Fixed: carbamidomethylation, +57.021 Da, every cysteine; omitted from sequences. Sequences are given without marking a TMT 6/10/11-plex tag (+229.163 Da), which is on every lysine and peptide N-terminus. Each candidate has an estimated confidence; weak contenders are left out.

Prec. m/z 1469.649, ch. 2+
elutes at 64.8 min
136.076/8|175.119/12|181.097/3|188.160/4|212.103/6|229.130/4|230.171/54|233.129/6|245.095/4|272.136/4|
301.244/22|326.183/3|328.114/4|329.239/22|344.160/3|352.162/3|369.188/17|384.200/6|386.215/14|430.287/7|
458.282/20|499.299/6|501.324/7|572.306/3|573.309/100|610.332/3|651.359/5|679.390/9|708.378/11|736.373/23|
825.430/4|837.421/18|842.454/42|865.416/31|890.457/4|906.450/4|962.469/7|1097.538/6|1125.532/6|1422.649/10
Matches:
1) VEDYEPYPDDGM(ox)GYGDYPMLPNR (85%)
2) VEDYEPYPDDGMGYGDYPM(ox)LPNR (15%)
PTMs: oxidation on M12
Theoretical neutral mass: 2937.2676 Da
Matched intensity: 78%
Backbone bonds with an ion: 11 of 22
Marked peaks (top candidate):
| m/z | ion |
|---|---|
| 175.12 | y1 +R |
| 386.22 | y3 +PN |
| 499.30 | y4 +L |
| 890.46 | y7 +YPM |
| 329.24 | b1 +V |
| 458.28 | b2 +E |
| 573.31 | b3 +D |
| 736.37 | b4 +Y |
| 865.42 | b5 +E |
| 962.47 | b6 +P |
| 1125.53 | b7 +Y |
| 272.14 | y2-NH3 |
| 369.19 | y3-NH3 |
| 1422.65 | y13-CH4SO |
| 301.24 | a1 |
| 430.29 | a2 |
| 708.38 | a4 |
| 837.42 | a5 |
| 1097.54 | a7 |
| 212.10 | internal PN |
| 328.11 | internal PDD |
| 136.08 | immonium Y |
| 230.17 | intact tag |

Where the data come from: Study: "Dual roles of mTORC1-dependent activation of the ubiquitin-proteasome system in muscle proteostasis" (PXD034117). The material is from Mus musculus. The sample: material: skeletal muscle. Digestion protease: trypsin. Instrument: Q Exactive HF.